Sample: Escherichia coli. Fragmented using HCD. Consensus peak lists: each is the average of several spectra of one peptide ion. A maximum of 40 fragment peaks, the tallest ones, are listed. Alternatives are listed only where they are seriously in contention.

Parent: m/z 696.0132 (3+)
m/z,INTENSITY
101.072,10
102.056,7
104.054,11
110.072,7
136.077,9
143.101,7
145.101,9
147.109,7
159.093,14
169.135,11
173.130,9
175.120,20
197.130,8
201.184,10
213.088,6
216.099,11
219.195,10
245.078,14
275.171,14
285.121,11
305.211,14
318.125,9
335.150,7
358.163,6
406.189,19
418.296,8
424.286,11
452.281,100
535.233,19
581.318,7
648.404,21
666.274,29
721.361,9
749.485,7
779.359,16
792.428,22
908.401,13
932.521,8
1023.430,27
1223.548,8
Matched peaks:
175.120: y_1
335.150: y_2
406.189: y_3
535.233: y_4
666.274: y_5
779.359: y_6
908.401: y_7
1023.430: y_8
1223.548: y_10
452.281: b_1
648.404: b_3
318.125: y_2-NH3
932.521: b_6-H2O
424.286: a_1
169.135: internal PV-CO
197.130: internal PV
216.099: internal SQ
245.078: internal DE
358.163: internal IDE
101.072: imm Q
102.056: imm E
104.054: imm M
305.211: intact tag
Interpretation: [+304.2054]-FPVSQSIDELMEAC[+57.0215]R, probability 99%
PTMs: an iTRAQ 8-plex tag on the N-terminus and carbamidomethylation on C14 | Monoisotopic mass: 2085.0178 Da | Bonds covered: 11 of 14 | Protein: Branched-chain-amino-acid aminotransferase (ilvE, P0AB80) | Location: 70-84 | Residues the ladder does not order: P2-V3, S4-Q5, S6-I7